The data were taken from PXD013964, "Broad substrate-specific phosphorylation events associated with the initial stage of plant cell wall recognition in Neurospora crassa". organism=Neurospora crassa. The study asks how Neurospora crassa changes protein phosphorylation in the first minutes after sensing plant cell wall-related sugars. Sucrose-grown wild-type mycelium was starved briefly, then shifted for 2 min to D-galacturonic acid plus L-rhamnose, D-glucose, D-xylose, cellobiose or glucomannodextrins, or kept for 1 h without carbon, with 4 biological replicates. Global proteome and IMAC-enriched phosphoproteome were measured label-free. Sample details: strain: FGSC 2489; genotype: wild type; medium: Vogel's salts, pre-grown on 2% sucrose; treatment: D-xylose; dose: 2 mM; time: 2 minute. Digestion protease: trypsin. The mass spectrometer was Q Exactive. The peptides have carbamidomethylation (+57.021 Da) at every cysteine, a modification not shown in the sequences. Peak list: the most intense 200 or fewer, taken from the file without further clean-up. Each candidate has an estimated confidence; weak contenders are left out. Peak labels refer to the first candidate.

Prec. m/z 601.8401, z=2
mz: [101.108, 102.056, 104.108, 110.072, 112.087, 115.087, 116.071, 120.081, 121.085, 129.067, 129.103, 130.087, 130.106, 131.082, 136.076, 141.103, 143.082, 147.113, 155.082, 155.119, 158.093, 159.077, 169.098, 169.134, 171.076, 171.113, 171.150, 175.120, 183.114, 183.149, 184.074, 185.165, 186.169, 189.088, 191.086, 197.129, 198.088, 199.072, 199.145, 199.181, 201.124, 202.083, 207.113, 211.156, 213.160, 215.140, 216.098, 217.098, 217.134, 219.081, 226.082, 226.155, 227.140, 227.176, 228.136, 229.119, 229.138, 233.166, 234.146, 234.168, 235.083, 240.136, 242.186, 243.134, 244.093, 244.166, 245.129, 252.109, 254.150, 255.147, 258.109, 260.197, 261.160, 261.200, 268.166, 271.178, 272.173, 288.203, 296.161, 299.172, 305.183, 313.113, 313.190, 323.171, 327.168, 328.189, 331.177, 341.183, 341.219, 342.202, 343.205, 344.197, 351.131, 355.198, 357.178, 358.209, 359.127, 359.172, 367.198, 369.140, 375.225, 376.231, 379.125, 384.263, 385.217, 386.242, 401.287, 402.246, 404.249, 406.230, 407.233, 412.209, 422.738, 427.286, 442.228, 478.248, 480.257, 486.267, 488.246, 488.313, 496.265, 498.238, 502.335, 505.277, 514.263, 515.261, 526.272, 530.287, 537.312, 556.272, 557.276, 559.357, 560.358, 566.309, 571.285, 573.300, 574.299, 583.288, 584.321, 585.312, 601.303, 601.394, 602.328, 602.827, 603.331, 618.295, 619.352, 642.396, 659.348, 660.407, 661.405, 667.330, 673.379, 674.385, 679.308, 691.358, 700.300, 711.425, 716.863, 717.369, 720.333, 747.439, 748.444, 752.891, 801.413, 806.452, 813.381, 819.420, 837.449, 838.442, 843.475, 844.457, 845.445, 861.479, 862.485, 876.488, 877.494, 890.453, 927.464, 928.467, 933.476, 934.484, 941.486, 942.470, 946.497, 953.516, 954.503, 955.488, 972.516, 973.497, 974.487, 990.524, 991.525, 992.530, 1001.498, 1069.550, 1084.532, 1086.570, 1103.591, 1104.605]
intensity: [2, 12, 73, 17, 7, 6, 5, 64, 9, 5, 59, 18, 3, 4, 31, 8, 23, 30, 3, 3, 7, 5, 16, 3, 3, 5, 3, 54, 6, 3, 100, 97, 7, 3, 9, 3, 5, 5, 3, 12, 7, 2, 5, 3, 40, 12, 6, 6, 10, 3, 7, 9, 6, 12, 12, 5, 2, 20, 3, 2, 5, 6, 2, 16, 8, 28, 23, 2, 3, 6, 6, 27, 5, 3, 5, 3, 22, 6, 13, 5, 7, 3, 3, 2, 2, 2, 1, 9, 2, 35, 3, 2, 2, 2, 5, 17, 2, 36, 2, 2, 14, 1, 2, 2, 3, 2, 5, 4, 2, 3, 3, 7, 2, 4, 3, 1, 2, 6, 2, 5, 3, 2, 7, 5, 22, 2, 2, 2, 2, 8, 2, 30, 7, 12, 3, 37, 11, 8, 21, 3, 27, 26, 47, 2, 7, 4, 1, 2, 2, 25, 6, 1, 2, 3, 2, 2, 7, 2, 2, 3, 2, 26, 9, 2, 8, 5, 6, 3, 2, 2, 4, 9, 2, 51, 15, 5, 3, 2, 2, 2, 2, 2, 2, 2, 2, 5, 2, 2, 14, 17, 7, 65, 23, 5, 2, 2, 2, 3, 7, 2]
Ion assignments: y(1) +R at 175.120; y(2) +I at 288.203; y(3) +L at 401.287; y(4) +T at 502.335; y(5) +G at 559.357; y(6) +T at 660.407; y(7) +S at 747.439; y(8) +N at 861.479; y(9) +E at 990.524; b(2) +VL at 213.160; b(3) +E at 342.202; y(1)-NH3 at 158.093; y(2)-NH3 at 271.178; y(3)-NH3 at 384.263; y(6)-H2O at 642.396; y(8)-H2O at 843.475; y(8)-NH3 at 844.457; y(9)-H2O at 972.516; y(9)-NH3 at 973.497; y(10)-NH3 at 1086.570; a(2) at 185.165; int(LEN) at 357.178; Imm-E at 102.056; Imm-R-NH3 at 112.087; a(2) iso1 at 186.169; b(3) iso1 at 343.205; y(5) iso1 at 560.358; y(6) iso1 at 661.405; y(7) iso1 at 748.444; y(8) iso1 at 862.485; y(9) iso1 at 991.525; y(9) iso2 at 992.530
Candidate peptides: {"VLENSTGTLIR": "99%"}
Chemical formula: C51H91N15O18
Error: -0.8 ppm
Matched intensity: 30%
Bonds covered: 9 of 10
From protein: Hercynylcysteine sulfoxide lyase (egt-2, A7UX13)
Position in protein: 356-366
Measured neutral mass: 1201.666 Da